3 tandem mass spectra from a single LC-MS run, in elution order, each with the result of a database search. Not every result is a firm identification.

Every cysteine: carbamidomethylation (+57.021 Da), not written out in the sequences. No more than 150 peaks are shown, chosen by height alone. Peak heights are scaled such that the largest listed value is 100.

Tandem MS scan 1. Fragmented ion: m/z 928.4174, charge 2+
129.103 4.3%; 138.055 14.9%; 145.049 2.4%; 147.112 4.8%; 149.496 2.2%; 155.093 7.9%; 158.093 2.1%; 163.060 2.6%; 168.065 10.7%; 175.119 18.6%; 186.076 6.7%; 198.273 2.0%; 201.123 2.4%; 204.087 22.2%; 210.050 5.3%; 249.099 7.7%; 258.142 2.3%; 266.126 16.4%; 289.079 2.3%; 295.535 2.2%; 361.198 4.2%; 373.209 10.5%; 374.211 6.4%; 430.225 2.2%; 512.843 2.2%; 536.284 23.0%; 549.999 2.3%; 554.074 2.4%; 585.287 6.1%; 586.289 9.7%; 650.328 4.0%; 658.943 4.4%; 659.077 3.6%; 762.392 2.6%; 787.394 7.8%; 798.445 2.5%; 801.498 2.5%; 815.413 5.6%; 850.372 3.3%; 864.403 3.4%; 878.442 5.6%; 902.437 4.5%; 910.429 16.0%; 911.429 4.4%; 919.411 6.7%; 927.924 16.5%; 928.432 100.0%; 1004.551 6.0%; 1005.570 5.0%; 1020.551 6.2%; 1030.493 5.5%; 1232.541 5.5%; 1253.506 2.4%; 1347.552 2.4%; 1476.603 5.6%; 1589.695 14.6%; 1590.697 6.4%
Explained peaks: y(1) = 175.12, y(8) = 815.41, y(9) = 902.44, y(10) = 1030.49, y(12) = 1232.54, y(13) = 1347.55, y(14) = 1476.60, y(15) = 1589.70, b(2) = 266.13, y(1)-NH3 = 158.09, y(16)-H2O++ = 850.37, b(2)-NH3 = 249.10, b(3)-H2O = 361.20, p-NH3++ = 919.41, y(15) isotope = 1590.70
Possible identities:
- HQLEDSDQSGPSNAVDR with an M+1 precursor (prob. 0.99)
Stretches of unproven order: H1-Q2, S6-D7, G10-D16

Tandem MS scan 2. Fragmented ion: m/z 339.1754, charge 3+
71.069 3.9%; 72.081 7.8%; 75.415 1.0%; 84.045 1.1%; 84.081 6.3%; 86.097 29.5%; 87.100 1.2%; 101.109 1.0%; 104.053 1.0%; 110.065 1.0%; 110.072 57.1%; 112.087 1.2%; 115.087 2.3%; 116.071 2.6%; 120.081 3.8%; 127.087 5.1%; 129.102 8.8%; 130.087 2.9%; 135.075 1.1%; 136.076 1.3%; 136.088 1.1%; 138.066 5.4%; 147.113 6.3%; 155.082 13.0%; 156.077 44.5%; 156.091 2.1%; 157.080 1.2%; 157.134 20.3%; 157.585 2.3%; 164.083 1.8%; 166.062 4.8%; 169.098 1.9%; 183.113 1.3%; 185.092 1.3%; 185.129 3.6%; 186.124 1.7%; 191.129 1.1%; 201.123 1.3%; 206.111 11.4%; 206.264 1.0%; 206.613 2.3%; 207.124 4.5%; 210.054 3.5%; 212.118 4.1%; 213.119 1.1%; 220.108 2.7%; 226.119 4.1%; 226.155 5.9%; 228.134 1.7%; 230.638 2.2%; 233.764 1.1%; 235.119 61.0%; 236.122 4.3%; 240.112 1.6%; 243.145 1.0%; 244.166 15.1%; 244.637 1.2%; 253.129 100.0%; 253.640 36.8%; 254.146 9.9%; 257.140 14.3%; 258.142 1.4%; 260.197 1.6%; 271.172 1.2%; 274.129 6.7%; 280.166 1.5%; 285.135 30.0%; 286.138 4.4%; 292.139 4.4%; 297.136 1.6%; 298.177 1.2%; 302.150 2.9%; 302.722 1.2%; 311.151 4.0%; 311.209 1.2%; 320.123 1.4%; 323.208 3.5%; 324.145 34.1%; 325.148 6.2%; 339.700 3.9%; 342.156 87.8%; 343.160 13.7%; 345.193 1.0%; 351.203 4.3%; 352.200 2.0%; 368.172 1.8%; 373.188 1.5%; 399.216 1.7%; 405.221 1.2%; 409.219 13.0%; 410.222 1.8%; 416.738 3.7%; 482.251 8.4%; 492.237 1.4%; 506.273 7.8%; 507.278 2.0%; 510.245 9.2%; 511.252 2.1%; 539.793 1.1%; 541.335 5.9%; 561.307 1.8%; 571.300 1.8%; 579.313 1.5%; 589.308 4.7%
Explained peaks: y(1) = 156.08, y(2) = 253.13, y(3) = 352.20, y(4) = 409.22, y(5) = 506.27, y(5)++ = 253.64, b(2) = 285.14, b(3) = 342.16, b(4)++ = 220.11, b(5) = 510.25, y(1)-H2O = 138.07, y(2)-H2O = 235.12, b(3)-H2O = 324.15, b(5)-H2O = 492.24, b(8)-H2O++ = 373.19, a(2) = 257.14, a(5) = 482.25, int GP-CO = 127.09, int GP = 155.08, int PA = 169.10, int GPA = 226.12, int FGP = 302.15, int PGVP = 351.20, immonium V = 72.08, immonium H = 110.07, immonium F = 120.08, y(1) isotope = 157.08, y(2)-H2O isotope = 236.12, a(2) isotope = 258.14, b(2) isotope = 286.14, b(3)-H2O isotope = 325.15, b(3) isotope = 343.16, y(4) isotope = 410.22, y(5) isotope = 507.28, b(5) isotope = 511.25
Possible identities:
- HFGPAPGVPH (prob. 0.99)
Stretches of unproven order: H1-F2

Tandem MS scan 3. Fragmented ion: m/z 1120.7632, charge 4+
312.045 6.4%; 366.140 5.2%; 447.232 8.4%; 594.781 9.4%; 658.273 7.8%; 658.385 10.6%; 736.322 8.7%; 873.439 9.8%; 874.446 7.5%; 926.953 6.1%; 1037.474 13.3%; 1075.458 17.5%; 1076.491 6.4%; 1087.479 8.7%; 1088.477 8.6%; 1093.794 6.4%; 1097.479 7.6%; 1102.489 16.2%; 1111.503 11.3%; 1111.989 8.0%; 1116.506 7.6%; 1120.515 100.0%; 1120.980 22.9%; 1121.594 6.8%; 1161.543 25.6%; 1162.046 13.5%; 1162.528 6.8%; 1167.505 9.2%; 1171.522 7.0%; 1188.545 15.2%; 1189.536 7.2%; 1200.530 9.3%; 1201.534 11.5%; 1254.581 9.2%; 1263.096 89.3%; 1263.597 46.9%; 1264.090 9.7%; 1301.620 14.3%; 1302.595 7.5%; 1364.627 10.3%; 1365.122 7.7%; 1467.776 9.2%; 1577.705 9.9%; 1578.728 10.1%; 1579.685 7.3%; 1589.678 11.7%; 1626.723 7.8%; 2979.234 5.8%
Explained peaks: y(3) = 447.23, y(6) = 736.32, y(9) = 1037.47, y(10) = 1200.53, y(29)+++ = 1097.48, b(10) = 1075.46, b(11) = 1188.55, b(11)++ = 594.78, b(12) = 1301.62, b(11)-NH3 = 1171.52, b(22)-NH3++ = 1162.53, y(10) isotope = 1201.53
Possible identities:
- TTTVRDDDGNIISQSQTISHGNPHETDTEQYGMISSDHYK with an M+2 precursor (prob. 0.55)

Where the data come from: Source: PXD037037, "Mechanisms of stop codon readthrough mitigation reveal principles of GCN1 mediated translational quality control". Species listed for the study: Caenorhabditis elegans and Homo sapiens. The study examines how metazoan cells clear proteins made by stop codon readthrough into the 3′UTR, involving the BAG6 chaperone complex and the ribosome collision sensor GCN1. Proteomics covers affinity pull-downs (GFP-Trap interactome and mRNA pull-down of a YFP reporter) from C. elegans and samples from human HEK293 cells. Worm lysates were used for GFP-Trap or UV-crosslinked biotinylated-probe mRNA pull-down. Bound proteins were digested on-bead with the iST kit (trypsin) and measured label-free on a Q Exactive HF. The protein sample was treated with trypsin for digestion. The mass spectrometer used was Q Exactive HF, with HCD as the fragmentation method.